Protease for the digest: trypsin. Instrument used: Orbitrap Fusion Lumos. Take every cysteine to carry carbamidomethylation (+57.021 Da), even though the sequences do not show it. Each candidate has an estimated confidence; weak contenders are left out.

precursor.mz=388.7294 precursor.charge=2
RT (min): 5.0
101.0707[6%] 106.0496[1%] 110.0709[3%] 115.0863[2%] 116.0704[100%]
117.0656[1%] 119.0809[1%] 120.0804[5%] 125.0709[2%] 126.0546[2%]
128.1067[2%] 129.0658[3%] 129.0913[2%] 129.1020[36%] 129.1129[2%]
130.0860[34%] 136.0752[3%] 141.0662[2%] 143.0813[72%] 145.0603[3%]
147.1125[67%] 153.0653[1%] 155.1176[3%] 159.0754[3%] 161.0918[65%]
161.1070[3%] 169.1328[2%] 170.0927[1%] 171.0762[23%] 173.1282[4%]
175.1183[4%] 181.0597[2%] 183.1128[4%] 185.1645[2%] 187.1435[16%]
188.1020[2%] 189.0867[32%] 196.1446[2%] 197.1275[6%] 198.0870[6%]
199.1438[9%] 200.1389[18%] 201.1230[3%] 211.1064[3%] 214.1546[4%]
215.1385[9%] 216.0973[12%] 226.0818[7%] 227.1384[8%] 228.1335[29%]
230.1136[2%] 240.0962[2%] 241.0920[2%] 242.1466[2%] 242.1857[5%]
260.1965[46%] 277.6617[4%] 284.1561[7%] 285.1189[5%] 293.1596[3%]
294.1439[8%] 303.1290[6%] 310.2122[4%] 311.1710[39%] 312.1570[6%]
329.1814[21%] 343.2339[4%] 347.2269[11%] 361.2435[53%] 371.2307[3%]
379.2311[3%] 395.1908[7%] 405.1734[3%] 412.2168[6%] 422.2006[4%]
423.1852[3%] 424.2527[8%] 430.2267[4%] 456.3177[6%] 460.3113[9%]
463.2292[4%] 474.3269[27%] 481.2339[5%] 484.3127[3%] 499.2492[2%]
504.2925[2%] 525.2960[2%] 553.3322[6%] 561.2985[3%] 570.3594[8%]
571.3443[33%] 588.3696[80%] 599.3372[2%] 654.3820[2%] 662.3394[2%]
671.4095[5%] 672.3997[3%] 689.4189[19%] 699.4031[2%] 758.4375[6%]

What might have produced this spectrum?
STQISLK
Estimated confidence: 90%
Also possible: STQSILK (prob. 5%)

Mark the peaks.
m/z 147.1125: y1
m/z 260.1965: y2
m/z 347.2269: y3
m/z 460.3113: y4
m/z 588.3696: y5
m/z 689.4189: y6
m/z 189.0867: b2
m/z 430.2267: b4
m/z 129.1020: y1-H2O
m/z 130.0860: y1-NH3
m/z 242.1857: y2-H2O
m/z 570.3594: y5-H2O
m/z 571.3443: y5-NH3
m/z 671.4095: y6-H2O
m/z 171.0762: b2-H2O
m/z 412.2168: b4-H2O
m/z 499.2492: b5-H2O
m/z 161.0918: a2
m/z 311.1710: int(QIS-H2O)
m/z 329.1814: int(QIS)
m/z 101.0707: Q immonium

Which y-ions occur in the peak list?
y1, y2, y3, y4, y5 and y6.